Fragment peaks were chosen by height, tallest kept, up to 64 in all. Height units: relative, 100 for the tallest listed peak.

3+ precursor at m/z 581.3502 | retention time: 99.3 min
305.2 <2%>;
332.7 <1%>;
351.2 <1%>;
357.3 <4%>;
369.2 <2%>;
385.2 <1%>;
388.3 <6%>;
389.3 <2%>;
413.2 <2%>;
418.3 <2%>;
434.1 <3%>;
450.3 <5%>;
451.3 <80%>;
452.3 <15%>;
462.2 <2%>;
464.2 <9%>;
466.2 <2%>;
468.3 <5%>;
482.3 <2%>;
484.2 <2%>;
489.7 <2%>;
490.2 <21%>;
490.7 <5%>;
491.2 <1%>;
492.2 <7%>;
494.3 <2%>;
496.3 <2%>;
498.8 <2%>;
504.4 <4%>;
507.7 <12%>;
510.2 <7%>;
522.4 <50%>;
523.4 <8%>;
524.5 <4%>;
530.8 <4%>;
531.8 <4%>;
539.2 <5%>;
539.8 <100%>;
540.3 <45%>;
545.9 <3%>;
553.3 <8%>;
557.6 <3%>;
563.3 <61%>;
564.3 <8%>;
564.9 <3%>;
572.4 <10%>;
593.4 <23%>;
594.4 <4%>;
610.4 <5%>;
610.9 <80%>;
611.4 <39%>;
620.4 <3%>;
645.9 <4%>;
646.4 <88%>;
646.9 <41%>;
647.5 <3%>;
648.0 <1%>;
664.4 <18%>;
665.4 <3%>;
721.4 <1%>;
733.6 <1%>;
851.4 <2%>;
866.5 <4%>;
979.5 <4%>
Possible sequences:
* [+304.2071]-DFLGELVAAAK[+304.2071] | 0.98
Chemical formula: C68[13C]14H134N14[15N]4O22; Calculated mass: 1741.0271 Da; Precursor mass error: +0.9 ppm; Matched intensity: 60%; Backbone bonds with an ion: 6 of 10; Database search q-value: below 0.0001; Species: Streptomyces formicae; Measured neutral mass: 1741.029 Da
Fragment annotation: 451.3 [y1+] | 522.4 [y2+] | 593.4 [y3+] | 664.4 [y4+] | 866.5 [b5+] | 979.5 [b6+] | 490.2 [b6++] | 539.8 [b7++] | 610.9 [b9++] | 504.4 [y2-H2O+] | 539.2 [a2+] | 646.4 [b10++ or y4-H2O+] | 452.3 [y1+ isotope] | 523.4 [y2+ isotope] | 594.4 [y3+ isotope] | 665.4 [y4+ isotope]

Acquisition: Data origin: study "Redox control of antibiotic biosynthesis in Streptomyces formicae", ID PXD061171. Sample from Streptomyces formicae. Sample details: material: whole-cell biomass; medium: SFM agar; time: 5 days growth. The proteins were cleaved with trypsin. Acquisition details: instrument Orbitrap Eclipse, fragmentation CID. The fragment scans are low resolution (about ±0.5 m/z).